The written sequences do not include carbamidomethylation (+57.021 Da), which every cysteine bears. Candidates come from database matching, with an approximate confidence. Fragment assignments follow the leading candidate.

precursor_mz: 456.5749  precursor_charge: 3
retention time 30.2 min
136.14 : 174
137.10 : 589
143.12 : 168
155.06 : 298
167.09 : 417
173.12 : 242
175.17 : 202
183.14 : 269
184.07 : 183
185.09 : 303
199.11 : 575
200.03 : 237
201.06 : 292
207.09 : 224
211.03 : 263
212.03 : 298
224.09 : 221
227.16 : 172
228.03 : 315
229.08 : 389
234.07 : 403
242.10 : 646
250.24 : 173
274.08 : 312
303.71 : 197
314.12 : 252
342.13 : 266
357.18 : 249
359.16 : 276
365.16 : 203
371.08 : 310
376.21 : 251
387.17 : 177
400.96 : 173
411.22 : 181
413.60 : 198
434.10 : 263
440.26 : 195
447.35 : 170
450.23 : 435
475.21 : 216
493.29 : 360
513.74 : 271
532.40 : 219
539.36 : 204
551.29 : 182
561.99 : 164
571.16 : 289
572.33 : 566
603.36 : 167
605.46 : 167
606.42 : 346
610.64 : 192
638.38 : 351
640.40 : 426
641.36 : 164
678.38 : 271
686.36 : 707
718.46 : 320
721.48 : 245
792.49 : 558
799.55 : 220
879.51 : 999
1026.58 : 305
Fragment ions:
- y1 +K[+8.0142], 155.06
- y2 +S, 242.10
- y3 +D, 357.18
- y4 +K[+8.0142], 493.29
- y5 +I, 606.42
- y5++, 303.71
- y6 +D, 721.48
- y7 +A, 792.49
- y8 +S, 879.51
- y8++, 440.26
- y9 +F, 1026.58
- y9++, 513.74
- b2 +IN, 228.03
- b3 +N, 342.13
- y1-H2O, 137.10
- y10-H2O++, 561.99
- a3, 314.12
Likeliest peptide: INNFSADIK[+8.0142]DSK[+8.0142]
Certainty: high, 99%
Other contenders: none
PTMs: a heavy SILAC label on K9 and a heavy SILAC label on K12
Calculated mass: 1366.7063 Da
Mass error: -2.5 ppm
Share of listed intensity explained: 33%
Backbone bonds with an ion: 10 of 11
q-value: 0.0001
Neutral mass: 1366.703 Da
Stretches of unproven order: I1-N2

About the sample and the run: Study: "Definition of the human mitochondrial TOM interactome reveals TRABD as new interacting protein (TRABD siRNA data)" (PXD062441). Biological source: Homo sapiens. Conditions of this sample: strain: HEK293 Flp-In T-REx; material: whole cell lysate; medium: SILAC DMEM high glucose with 10% dialyzed FBS; time: 72 h after siRNA transfection; silac mix: TRABD siRNA versus non-targeting siRNA. Proteins were subjected to digestion with trypsin. The instrument in this experiment was Orbitrap Ascend; ions were fragmented by HCD. MS2 resolution: low (0.5 m/z tolerance).